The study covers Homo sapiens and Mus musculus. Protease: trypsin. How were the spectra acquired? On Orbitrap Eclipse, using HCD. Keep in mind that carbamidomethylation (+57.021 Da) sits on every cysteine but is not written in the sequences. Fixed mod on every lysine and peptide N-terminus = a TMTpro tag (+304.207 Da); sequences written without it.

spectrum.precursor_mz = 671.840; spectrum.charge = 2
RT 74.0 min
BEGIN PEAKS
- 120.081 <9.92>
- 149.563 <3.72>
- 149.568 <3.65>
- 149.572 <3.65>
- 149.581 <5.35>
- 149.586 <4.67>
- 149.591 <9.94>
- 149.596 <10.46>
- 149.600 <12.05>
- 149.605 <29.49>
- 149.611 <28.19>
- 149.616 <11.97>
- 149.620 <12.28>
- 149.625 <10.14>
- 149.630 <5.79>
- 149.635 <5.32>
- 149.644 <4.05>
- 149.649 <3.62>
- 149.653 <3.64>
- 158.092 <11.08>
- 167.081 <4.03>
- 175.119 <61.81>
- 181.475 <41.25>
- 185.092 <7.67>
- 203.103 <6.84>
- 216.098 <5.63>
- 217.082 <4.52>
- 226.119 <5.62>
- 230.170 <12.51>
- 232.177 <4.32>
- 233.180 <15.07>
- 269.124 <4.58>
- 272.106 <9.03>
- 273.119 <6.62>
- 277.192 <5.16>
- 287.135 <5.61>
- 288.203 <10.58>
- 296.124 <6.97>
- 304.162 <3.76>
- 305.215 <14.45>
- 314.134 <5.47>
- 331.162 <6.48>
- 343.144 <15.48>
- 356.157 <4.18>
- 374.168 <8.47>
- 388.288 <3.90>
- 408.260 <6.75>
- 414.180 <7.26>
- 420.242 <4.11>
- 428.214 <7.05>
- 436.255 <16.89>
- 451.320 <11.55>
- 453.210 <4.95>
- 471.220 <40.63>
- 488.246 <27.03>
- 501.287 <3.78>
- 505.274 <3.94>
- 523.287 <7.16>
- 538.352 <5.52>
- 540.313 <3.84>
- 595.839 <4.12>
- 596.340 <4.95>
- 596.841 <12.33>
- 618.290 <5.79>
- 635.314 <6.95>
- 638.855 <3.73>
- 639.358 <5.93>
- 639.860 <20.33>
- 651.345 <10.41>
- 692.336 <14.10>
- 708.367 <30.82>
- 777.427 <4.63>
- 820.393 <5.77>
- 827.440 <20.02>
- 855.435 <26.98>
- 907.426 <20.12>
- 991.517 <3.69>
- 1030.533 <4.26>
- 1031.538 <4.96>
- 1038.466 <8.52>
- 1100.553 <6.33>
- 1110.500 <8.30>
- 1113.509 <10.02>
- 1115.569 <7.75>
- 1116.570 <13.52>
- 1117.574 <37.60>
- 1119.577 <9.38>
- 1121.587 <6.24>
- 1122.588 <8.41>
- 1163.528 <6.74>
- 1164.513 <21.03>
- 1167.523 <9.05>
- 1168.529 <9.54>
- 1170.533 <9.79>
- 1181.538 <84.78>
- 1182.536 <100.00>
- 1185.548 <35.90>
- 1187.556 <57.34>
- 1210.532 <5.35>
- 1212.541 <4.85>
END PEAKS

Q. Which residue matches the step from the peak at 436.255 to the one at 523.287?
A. The residue matching the gap of 87.032 is serine (S), residue mass 87.032.

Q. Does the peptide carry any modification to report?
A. No modification to report.

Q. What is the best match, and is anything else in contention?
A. MSQGFPSER, probability 0.99

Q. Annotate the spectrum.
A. 175.119 y1 +R, 304.162 y2 +E, 488.246 y4 +PS, 635.314 y5 +F, 692.336 y6 +G, 820.393 y7 +Q, 907.426 y8 +S, 436.255 b1 +M, 523.287 b2 +S, 651.345 b3 +Q, 708.367 b4 +G, 855.435 b5 +F, 158.092 y1-NH3, 287.135 y2-NH3, 374.168 y3-NH3, 471.220 y4-NH3, 618.290 y5-NH3, 505.274 b2-H2O, 408.260 a1, 827.440 a5, 273.119 internal SQG, 296.124 internal PSE-H2O, 314.134 internal PSE, 120.081 imm F, 305.215 whole tag

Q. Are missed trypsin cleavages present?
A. None were missed.